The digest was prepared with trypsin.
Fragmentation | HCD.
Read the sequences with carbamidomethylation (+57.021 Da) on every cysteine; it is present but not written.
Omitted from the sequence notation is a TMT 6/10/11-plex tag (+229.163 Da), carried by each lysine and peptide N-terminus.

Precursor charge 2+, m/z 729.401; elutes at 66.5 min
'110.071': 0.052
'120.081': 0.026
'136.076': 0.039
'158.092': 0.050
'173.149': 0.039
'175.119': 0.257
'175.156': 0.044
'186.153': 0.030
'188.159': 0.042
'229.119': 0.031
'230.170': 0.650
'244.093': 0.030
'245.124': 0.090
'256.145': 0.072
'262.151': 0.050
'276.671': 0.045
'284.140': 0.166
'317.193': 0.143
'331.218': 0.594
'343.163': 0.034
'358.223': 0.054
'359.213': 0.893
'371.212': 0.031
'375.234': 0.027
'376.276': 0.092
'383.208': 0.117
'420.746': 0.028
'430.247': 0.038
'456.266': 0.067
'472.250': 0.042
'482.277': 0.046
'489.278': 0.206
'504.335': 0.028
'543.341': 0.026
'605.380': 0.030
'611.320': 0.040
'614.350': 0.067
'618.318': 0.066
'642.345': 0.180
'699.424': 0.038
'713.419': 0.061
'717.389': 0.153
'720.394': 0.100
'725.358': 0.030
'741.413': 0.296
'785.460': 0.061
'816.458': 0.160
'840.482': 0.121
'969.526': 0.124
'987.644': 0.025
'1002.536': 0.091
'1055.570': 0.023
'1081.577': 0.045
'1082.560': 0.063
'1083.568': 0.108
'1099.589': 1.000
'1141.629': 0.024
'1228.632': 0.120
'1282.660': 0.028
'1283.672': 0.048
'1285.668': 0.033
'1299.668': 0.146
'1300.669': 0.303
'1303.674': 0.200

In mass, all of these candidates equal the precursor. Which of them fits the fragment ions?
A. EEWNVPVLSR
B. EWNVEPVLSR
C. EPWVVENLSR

Choose C, EPWVVENLSR. The counts of b and y ions that match are 7 for A, 7 for B and 16 for C.

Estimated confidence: confident
What each peak is: y1 = 175.119, y2 = 262.151, y3 = 375.234, y4 = 489.278, y5 = 618.318, y6 = 717.389, y7 = 816.458, y8 = 1002.536, y9 = 1099.589, b1 = 359.213, b2 = 456.266, b3 = 642.345, b4 = 741.413, b5 = 840.482, b6 = 969.526, b7 = 1083.568, y1-NH3 = 158.092, y2-NH3 = 245.124, y4-NH3 = 472.250, y9-H2O = 1081.577, y9-NH3 = 1082.560, a1 = 331.218, a3 = 614.350, a4 = 713.419, a7 = 1055.570, precursor-H2O++ = 720.394, VE internal = 229.119, EN internal = 244.093, PW-CO internal = 256.145, PW internal = 284.140, VEN internal = 343.163, PWV internal = 383.208, PWVV internal = 482.277, PWVVE internal = 611.320, PWVVEN internal = 725.358, intact tag = 230.170